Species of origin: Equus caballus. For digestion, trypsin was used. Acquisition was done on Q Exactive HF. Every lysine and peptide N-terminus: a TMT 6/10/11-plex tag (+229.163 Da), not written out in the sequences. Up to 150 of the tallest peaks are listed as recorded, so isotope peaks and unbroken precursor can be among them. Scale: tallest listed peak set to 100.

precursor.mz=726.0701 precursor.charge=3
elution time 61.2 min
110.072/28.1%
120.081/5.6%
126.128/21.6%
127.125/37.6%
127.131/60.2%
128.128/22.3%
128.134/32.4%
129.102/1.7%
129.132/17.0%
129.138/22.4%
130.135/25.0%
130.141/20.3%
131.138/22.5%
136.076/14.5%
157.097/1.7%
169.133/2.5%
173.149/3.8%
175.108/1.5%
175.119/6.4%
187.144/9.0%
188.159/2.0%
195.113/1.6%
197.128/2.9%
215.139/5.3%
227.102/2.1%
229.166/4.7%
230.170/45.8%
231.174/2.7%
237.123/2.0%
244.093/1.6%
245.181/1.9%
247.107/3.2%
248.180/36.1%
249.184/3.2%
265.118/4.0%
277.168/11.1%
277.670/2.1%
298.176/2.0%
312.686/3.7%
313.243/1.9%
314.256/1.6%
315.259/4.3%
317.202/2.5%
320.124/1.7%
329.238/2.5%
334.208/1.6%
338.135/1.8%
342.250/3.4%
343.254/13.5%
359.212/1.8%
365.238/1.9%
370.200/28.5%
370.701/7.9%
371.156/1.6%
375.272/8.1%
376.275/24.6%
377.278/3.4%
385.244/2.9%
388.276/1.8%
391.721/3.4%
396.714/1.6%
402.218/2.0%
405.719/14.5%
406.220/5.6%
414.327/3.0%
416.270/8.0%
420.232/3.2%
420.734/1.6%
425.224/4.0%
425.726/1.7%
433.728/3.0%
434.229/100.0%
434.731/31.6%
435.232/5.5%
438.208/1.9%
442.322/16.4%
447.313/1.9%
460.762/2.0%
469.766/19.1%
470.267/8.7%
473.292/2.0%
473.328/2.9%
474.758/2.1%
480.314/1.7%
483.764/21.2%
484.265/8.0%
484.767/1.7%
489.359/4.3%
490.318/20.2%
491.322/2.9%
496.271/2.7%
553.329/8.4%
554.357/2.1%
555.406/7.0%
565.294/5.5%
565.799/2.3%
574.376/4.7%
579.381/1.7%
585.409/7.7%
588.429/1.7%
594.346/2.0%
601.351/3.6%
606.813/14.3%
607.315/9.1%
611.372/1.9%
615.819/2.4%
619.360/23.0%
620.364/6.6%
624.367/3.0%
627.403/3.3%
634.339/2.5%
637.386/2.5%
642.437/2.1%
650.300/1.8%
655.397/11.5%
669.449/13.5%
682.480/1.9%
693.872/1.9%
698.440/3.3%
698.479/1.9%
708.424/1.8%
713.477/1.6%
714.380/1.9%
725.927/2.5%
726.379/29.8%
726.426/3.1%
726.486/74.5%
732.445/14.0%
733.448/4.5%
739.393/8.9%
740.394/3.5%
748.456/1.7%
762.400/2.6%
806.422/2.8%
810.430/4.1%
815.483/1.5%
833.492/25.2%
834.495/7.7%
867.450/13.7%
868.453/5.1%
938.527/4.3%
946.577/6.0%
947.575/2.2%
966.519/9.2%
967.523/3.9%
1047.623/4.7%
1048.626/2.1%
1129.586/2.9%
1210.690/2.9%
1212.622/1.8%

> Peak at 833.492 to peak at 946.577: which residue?
A difference of 113.085 is observed; it matches leucine or isoleucine (L/I), residue mass 113.084.

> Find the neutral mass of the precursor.
First m/z − 1.00728, then × 3: 2175.188 Da.

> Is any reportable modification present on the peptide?
No reportable modification.

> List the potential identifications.
SVHADAGVYTITLENK
How sure: secure, 99%

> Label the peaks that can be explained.
  110.072 immonium H
  126.128 reporter
  127.125 reporter
  127.131 reporter
  128.128 reporter
  128.134 reporter
  129.102 internal GV-CO
  129.132 reporter
  129.138 reporter
  130.135 reporter
  130.141 reporter
  131.138 reporter
  136.076 immonium Y
  157.097 internal GV
  187.144 internal TI-CO
  197.128 internal TI-H2O
  215.139 internal TI
  230.170 tag ion
  231.174 tag ion isotope
  237.123 internal YT-CO
  244.093 internal EN
  247.107 internal YT-H2O
  265.118 internal YT
  277.168 b3++
  277.670 b3++ isotope
  312.686 b4++
  317.202 b1+
  370.200 b5++
  370.701 b5++ isotope
  376.275 y1+
  377.278 y1+ isotope
  388.276 a2+
  396.714 b6-H2O++
  405.719 b6++
  406.220 b6++ isotope
  416.270 b2+
  425.224 b7-H2O++
  425.726 b7-H2O++ isotope
  434.229 b7++
  434.731 b7++ isotope
  435.232 b7++ 2nd isotope
  473.292 y2-NH3+
  474.758 b8-H2O++
  483.764 b8++
  484.265 b8++ isotope
  484.767 b8++ 2nd isotope
  490.318 y2+
  491.322 y2+ isotope
  553.329 b3+
  565.294 b9++
  565.799 b9++ isotope
  601.351 y3-H2O+
  606.813 b10-H2O++
  607.315 b10-H2O++ isotope
  615.819 b10++
  619.360 y3+
  620.364 y3+ isotope
  624.367 b4+
  732.445 y4+
  733.448 y4+ isotope
  739.393 b5+
  740.394 b5+ isotope
  810.430 b6+
  815.483 y5-H2O+
  833.492 y5+
  834.495 y5+ isotope
  867.450 b7+
  868.453 b7+ isotope
  938.527 a8+
  946.577 y6+
  947.575 y6+ isotope
  966.519 b8+
  967.523 b8+ isotope
  1047.623 y7+
  1048.626 y7+ isotope
  1129.586 b9+
  1210.690 y8+
  1212.622 b10-H2O+

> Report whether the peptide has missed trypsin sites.
No missed cleavages.

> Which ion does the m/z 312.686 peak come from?
Ion b4++ is the peak at m/z 312.686: the first 4 residues (SVHA), charge 2+.

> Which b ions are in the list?
b1, b2, b3, b4, b5, b6, b7, b8, b9 and b10.

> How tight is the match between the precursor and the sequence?
The deviation from the calculated m/z of 726.0720 is -2.6 ppm.